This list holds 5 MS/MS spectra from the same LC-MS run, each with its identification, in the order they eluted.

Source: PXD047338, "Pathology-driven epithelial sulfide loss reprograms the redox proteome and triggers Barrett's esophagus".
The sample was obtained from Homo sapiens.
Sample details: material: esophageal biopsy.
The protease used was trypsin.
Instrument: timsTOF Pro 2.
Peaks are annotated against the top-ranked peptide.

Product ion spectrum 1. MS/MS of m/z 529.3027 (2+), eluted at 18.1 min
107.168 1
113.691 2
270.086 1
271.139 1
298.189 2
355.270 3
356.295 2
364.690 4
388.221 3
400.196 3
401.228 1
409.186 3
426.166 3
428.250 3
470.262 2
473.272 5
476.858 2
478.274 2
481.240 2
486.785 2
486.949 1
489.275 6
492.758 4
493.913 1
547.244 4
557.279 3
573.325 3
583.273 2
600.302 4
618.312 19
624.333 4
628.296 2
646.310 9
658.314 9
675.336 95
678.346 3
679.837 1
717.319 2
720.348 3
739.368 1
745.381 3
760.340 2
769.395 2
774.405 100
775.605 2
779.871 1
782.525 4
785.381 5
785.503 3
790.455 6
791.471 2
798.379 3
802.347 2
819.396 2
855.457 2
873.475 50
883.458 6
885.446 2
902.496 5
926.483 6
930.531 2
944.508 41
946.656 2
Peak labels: 489.275 y4, 618.312 y5, 675.336 y6, 774.405 y7, 873.475 y8, 944.508 y9, 600.302 y5-H2O, 658.314 y6-NH3, 855.457 y8-H2O
Potential peptides:
1. IAVVGEGREK (99%)
Formula: C45H80N14O15

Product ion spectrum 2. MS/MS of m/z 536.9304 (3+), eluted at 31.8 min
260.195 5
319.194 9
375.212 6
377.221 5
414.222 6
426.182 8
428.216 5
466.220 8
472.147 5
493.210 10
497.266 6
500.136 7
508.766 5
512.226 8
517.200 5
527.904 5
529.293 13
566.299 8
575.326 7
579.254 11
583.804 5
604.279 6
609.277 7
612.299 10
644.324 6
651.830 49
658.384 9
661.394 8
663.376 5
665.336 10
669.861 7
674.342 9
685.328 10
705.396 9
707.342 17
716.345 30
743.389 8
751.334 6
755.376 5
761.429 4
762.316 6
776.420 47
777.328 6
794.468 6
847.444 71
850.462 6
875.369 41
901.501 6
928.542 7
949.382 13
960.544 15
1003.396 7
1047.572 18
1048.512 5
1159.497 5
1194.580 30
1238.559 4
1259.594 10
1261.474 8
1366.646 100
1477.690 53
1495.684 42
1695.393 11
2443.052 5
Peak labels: 319.194 y3, 661.394 y6, 776.420 y7, 847.444 y8, 960.544 y9, 1047.572 y10, 1194.580 y11, 1366.646 y13, 1495.684 y14, 1477.690 y14-H2O
Potential peptides:
1. LEGDM(ox)SLADKDVTAK (99%)
Formula: C66H113N17O27S

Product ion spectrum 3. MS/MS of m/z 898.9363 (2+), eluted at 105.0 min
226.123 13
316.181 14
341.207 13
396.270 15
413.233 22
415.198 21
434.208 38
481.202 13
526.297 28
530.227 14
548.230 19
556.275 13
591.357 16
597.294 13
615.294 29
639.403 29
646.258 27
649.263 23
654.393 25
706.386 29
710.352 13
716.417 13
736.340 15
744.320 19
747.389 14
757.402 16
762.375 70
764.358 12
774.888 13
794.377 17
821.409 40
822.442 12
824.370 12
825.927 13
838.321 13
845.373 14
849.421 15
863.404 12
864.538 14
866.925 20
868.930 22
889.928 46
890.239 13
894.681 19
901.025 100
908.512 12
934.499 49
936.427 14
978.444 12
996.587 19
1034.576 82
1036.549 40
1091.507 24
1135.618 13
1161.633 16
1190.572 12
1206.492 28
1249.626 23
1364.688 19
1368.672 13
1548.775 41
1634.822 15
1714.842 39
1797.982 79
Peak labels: 591.357 y5, 706.386 y6, 821.409 y7, 934.499 y8, 1249.626 y11, 1364.688 y12, 1548.775 y14, 774.888 y14 2+, 548.230 b5, 1091.507 b10, 415.198 b4-H2O, 530.227 b5-H2O, 744.320 b7-H2O, 845.373 b8-H2O, 889.928 prec-H2O 2+
Potential peptides:
1. M(ox)TLADDVTLDDLIM(ox)AK (90%)
Formula: C75H129N17O29S2

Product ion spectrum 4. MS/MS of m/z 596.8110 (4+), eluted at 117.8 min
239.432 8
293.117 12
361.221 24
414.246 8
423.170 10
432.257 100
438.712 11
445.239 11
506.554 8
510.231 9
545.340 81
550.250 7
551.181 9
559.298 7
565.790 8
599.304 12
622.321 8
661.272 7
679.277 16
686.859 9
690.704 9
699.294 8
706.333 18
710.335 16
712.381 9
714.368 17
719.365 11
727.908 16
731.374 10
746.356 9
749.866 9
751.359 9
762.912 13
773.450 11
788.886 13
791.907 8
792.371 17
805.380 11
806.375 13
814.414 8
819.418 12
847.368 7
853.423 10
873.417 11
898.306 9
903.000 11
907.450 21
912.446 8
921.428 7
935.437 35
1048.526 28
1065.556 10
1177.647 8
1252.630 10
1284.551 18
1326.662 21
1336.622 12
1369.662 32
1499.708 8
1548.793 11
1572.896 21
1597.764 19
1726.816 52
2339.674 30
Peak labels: 361.221 y3, 432.257 y4, 545.340 y5, 719.365 y18 3+, 706.333 b6, 935.437 b8, 1048.526 b9, 1597.764 b13, 1726.816 b14, 414.246 y4-H2O, 907.450 a8, 550.250 KEYE internal
Potential peptides:
1. DLSFKDTQLKEYEELLASVR (90%)
Formula: C106H170N26O36

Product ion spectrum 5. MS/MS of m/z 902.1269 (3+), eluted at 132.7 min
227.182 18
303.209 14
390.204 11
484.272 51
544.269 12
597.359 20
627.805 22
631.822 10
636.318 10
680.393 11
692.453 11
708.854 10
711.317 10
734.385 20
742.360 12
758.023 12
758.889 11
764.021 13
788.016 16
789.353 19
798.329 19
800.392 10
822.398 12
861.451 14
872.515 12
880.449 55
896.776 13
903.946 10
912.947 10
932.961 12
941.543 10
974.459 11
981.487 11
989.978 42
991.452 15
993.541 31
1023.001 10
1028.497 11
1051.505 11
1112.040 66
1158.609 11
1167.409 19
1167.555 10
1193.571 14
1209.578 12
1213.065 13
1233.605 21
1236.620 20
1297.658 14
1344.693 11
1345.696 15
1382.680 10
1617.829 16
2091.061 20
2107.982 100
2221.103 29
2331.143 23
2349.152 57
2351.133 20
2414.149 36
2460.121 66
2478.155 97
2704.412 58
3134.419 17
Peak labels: 303.209 y2, 880.449 y7, 993.541 y8, 1344.693 y11, 758.889 y13 2+, 1617.829 y14, 989.978 y17 2+, 2107.982 y18, 2221.103 y19, 2349.152 y20, 2478.155 y21, 484.272 b4, 597.359 b5, 800.392 y14-H2O 2+, 2331.143 y20-H2O, 2460.121 y21-H2O, 390.204 LFE internal, 1345.696 y11 M+1
Potential peptides:
1. IIEQIEDM(ox)VTTASTYLFEATEKR (90%)
Formula: C118H190N28O42S